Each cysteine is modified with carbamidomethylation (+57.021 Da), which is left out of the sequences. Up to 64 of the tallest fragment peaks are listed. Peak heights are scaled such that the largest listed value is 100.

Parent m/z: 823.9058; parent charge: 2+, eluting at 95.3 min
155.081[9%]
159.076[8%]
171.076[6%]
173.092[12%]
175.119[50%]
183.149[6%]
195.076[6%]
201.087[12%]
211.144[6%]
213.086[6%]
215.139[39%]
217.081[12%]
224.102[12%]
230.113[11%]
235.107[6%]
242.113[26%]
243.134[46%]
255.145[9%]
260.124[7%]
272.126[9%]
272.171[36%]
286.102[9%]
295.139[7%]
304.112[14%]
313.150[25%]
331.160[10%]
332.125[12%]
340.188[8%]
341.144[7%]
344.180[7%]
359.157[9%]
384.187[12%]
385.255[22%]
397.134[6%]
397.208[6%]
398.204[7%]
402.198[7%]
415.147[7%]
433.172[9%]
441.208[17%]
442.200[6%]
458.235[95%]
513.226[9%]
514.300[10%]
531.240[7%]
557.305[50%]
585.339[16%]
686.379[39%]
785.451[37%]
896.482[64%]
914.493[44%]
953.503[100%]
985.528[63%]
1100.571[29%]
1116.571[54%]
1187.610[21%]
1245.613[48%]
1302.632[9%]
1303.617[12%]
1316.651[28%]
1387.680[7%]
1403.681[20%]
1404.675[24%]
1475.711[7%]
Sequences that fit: {"ATSAAEMAEVTAEIPR": 0.99}
Modified residues: none; Chemical formula: C68H115N19O26S; Error: -0.7 ppm; Bonds covered: 14 of 15; From protein: Nucleotidyltransferase/CBS/cyclic nucleotide-binding domain protein (SPO1809, Q5LSF9); Precursor neutral mass: 1645.797 Da
Matched peaks:
155.081[9%] b2-H2O
159.076[8%] internal SA
171.076[6%] ?
173.092[12%] b2
175.119[50%] y1
183.149[6%] internal IP-CO
195.076[6%] ?
201.087[12%] internal AE
211.144[6%] internal IP
213.086[6%] ?
215.139[39%] ?
217.081[12%] ?
224.102[12%] ?
230.113[11%] internal SAA
235.107[6%] ?
242.113[26%] b3-H2O
243.134[46%] ?
255.145[9%] y2-NH3
260.124[7%] b3
272.126[9%] ?
272.171[36%] y2
286.102[9%] ?
295.139[7%] ?
304.112[14%] ?
313.150[25%] b4-H2O
331.160[10%] b4
332.125[12%] internal AEM
340.188[8%] internal EIP
341.144[7%] ?
344.180[7%] ?
359.157[9%] internal SAAE
384.187[12%] b5-H2O
385.255[22%] y3
397.134[6%] ?
397.208[6%] ?
398.204[7%] ?
402.198[7%] b5
415.147[7%] ?
433.172[9%] ?
441.208[17%] ?
442.200[6%] ?
458.235[95%] ?
513.226[9%] b6-H2O
514.300[10%] y4
531.240[7%] b6
557.305[50%] ?
585.339[16%] y5
686.379[39%] y6
785.451[37%] y7
896.482[64%] y8-H2O
914.493[44%] y8
953.503[100%] ?
985.528[63%] y9
1100.571[29%] ?
1116.571[54%] y10
1187.610[21%] ?
1245.613[48%] y11
1302.632[9%] ?
1303.617[12%] ?
1316.651[28%] y12
1387.680[7%] y13
1403.681[20%] ?
1404.675[24%] ?
1475.711[7%] ?
Probably mixed in: IETDSFGPLEVPADR/2 at m/z 823.40, with b2 243.134; b3 344.180; y4 458.235; y5 557.305; y9 953.503; y10 1100.571; y11 1187.610; y12 1302.632; y13 1403.681

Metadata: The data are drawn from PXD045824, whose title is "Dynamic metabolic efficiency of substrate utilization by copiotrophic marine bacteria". Species in the dataset: Alteromonas macleodii and Ruegeria pomeroyi DSS-3. Recorded for this sample: strain: DSS-3; material: cells; medium: acetate. Digestion: trypsin. MS/MS acquired on Orbitrap Fusion.